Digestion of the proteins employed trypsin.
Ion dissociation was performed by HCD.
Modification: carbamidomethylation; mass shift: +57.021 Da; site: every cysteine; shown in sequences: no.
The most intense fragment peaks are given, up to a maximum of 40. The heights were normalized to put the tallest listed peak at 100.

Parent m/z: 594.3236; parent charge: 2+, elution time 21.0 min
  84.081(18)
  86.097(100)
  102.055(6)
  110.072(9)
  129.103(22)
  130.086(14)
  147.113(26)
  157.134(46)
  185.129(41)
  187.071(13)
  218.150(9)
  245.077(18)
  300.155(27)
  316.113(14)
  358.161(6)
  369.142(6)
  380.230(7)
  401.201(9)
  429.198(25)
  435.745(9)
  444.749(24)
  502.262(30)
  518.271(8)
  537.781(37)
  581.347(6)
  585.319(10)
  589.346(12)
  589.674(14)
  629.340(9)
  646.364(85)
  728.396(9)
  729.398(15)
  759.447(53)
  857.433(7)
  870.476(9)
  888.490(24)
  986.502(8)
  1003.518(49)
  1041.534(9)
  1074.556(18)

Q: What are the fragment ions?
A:
L/I immonium 86.097
y6 646.364
y7 759.447
y9 1003.518
a2 157.134
b2 185.129
y10^2+ 537.781
y9^2+ 502.262
b3 300.155
y1 147.113
b4 429.198
y8^2+ 444.749
y8 888.490
y1-18 129.103
y10 1074.556
internal DE 245.077
K-17 immonium 84.081
y1-17 130.086
internal ADE 316.113
internal AD 187.071
y5 589.346
parent-18^2+ 585.319
y6-17 629.340
a4 401.201
b10 1041.534
y8-18^2+ 435.745
y2 218.150
y8-18 870.476
y7^2+ 380.230
E immonium 102.055
internal DEL 358.161

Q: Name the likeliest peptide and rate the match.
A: IADELGNRTAK
Reliability: 0.99